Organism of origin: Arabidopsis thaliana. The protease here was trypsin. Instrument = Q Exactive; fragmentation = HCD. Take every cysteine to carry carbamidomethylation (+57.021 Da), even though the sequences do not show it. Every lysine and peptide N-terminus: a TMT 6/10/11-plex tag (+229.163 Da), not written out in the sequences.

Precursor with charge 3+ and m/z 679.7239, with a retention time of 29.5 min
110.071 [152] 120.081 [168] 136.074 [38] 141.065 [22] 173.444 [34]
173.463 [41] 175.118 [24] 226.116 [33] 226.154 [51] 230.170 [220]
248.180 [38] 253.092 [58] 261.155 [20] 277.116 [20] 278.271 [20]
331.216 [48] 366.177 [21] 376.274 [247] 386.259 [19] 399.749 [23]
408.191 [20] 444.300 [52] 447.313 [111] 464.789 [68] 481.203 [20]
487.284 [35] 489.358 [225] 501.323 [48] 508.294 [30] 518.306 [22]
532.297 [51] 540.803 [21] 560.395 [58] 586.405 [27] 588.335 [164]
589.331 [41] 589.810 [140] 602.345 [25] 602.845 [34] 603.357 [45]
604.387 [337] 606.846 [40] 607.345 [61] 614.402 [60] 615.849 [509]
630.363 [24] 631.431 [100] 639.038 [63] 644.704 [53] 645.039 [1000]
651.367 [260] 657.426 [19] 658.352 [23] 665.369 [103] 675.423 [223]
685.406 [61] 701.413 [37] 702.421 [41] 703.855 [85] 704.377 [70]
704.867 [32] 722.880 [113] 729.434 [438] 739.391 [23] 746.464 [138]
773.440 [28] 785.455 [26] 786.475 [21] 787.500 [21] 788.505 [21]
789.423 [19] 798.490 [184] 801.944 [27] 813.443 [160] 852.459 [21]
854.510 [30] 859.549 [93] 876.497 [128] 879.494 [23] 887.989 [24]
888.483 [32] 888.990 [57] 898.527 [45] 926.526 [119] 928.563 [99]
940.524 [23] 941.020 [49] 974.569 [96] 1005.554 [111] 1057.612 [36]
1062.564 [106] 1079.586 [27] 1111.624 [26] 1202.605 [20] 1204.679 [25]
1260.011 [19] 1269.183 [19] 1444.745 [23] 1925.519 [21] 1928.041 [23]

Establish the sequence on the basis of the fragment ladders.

The neutral mass of the precursor (m/z 679.7239, 3+) is 2036.150 Da.

y series, C-terminal end first, starting from the mass of water plus a proton (19.018):
y1 376.274: +357.256 = K(+229.16)
y2 447.313: +71.039 = A
y3 560.395: +113.082 = L/I
y4 631.431: +71.036 = A
y5 746.464: +115.033 = D
y6 859.549: +113.085 = L/I
y7 974.569: +115.020 = D
y8 1111.624: +137.055 = H
The whole peptide (MH+) lies 925.53 above the last y ion, matching a gap that this step does not resolve

Take a proton (1.007) as the start and read the b series from the N-terminus:
b2 487.284: +486.277 = a gap that could be A + W, or E + Q, after taking off the terminal +229.16
b3 588.335: +101.051 = T
b5 813.443: +225.108 = a gap that could be P + Q
b6 926.526: +113.083 = L/I

These singly charged ions give only part of the sequence: [486.277 Da]T[225.108 Da]LHDLDALAK. L is written for L/I.

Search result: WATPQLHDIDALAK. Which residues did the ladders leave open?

[+229.1629]-WA accounts for the 486.277 gap (calc. 486.279).
PQ accounts for the 225.108 gap (calc. 225.111).
Whole peptide: calculated 2036.146 Da, measured 2036.150.

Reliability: almost certain, 99%
What each peak is:
110.07: H immonium
230.17: cleaved tag
366.18: internal-LHD
376.27: y1
447.31: y2
481.20: internal-HDID
487.28: b2
532.30: b7(2+)
560.40: y3
588.34: b3
589.81: b8(2+)
614.40: y4-17
631.43: y4
729.43: y5-17
739.39: b11(2+)
746.46: y5
813.44: b5
859.55: y6
898.53: a6
926.53: b6
974.57: y7
1111.62: y8